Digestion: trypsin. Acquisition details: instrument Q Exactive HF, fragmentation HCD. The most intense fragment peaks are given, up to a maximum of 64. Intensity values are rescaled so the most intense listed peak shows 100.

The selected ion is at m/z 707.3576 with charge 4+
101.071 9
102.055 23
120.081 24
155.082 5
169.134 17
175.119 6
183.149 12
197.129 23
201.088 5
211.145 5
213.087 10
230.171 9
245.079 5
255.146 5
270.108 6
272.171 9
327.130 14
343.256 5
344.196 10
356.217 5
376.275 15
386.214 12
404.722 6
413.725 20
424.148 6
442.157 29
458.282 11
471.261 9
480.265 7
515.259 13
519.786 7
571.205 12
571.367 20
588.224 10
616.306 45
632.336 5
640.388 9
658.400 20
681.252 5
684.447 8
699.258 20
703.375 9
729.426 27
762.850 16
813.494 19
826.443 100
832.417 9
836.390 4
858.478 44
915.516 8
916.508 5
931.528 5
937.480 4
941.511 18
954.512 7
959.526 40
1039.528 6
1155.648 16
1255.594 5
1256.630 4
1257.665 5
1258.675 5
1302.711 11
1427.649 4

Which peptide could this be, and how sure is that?
[TMT6plex]-LDLSAETPVFPGN[Deamidated]GDEQPLTENPR
Probability: 95%

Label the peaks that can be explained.
101.07 = Q immonium, 102.06 = E immonium, 120.08 = F immonium, 155.08 = int(PG), 169.13 = int(PV-CO), 175.12 = y1, 183.15 = int(PL-CO), 197.13 = int(PV), 201.09 = int(AE), 211.15 = int(PL), 230.17 = intact tag, 245.08 = int(DE), 255.15 = y2-NH3, 270.11 = int(PGN[Deamidated]), 272.17 = y2, 327.13 = int(PGN[Deamidated]G), 343.26 = b1, 344.20 = int(PVF), 386.21 = y3, 404.72 = y7-H2O^2+, 413.73 = y7^2+, 442.16 = int(PGN[Deamidated]GD), 458.28 = b2, 515.26 = y4, 571.37 = b3, 616.31 = y5, 640.39 = b4-H2O, 658.40 = b4, 762.85 = y14^2+, 826.44 = y7, 836.39 = y15^2+, 858.48 = b6, 931.53 = a7, 937.48 = y8-NH3, 941.51 = b7-H2O, 954.51 = y8, 959.53 = b7, 1155.65 = b9, 1255.59 = y11, 1302.71 = b10, 1427.65 = y13

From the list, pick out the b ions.
b1, b2, b3, b4, b6, b7, b9 and b10.

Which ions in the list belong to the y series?
y1, y2, y3, y4, y5, y7, y8, y11, y13, y14 and y15.